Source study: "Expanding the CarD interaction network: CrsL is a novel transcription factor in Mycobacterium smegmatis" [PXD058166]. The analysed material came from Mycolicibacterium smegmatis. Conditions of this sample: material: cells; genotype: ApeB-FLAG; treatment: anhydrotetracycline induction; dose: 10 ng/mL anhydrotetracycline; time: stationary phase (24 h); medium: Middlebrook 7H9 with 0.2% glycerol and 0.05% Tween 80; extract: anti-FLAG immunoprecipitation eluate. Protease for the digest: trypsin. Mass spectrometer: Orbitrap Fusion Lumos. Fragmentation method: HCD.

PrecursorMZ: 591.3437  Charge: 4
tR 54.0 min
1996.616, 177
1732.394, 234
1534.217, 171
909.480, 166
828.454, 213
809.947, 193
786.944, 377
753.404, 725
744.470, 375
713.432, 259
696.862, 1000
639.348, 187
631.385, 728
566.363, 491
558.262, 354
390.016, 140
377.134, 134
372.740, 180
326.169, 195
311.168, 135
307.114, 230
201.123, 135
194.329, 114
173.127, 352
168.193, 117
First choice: RVLSGLDSHQAIDLLISQLRK
Estimated probability: 90%
Formula: C103H180N32O31 | Monoisotopic mass: 2361.3492 Da | Precursor mass error: -1.5 ppm | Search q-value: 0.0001 | From protein: Transcription termination factor Rho (rho, I7G6F1) | Protein positions: 643-663 | Measured neutral mass: 2361.346 Da | Residues whose order the peaks leave open: R1-S8, H9-I12, S17-K21
Marked peaks:
m/z 631.385: y5+
m/z 744.470: y6+
m/z 372.740: y6++
m/z 828.454: b8+
m/z 639.348: b12++
m/z 696.862: b13++
m/z 753.404: b14++
m/z 809.947: b15++
m/z 173.127: internal LS-CO
m/z 201.123: internal LS